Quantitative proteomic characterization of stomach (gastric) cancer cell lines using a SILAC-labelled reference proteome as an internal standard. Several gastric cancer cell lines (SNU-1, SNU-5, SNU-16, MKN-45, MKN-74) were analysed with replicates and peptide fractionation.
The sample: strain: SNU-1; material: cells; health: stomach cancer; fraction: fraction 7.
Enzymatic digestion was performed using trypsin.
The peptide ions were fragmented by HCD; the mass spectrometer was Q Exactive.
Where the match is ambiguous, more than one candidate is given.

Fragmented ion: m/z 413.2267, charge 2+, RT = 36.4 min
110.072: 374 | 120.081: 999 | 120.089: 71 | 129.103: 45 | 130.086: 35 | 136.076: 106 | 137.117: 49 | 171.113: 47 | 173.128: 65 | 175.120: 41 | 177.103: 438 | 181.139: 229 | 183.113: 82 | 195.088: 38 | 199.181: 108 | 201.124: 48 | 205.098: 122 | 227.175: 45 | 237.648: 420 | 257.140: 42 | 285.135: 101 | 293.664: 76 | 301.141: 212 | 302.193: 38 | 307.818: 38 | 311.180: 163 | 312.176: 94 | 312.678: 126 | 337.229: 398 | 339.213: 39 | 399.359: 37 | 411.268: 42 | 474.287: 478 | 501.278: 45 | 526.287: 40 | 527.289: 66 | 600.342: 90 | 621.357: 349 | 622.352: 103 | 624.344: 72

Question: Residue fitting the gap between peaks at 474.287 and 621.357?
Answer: The spacing comes out at 147.070. That corresponds to phenylalanine (F), residue mass 147.068.

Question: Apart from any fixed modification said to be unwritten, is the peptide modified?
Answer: Yes, report a heavy SILAC label on R7.

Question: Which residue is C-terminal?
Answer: Arginine, written R.

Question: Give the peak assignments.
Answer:
- 120.081: Imm-F
- 474.287: y4
- 177.103: a2
- 237.648: y4(2+)
- 337.229: y3
- 110.072: Imm-H
- 621.357: y5
- 181.139: y1
- 311.180: y5(2+)
- 205.098: b2
- 285.135: int(FH)
- 257.140: int(FH-CO)
- 195.088: int(HG)

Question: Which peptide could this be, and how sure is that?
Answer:
  GFFHGVR(+6.02)	95%

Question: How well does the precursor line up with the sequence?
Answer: The calculated m/z is 413.2267, so the error is 0.0 ppm.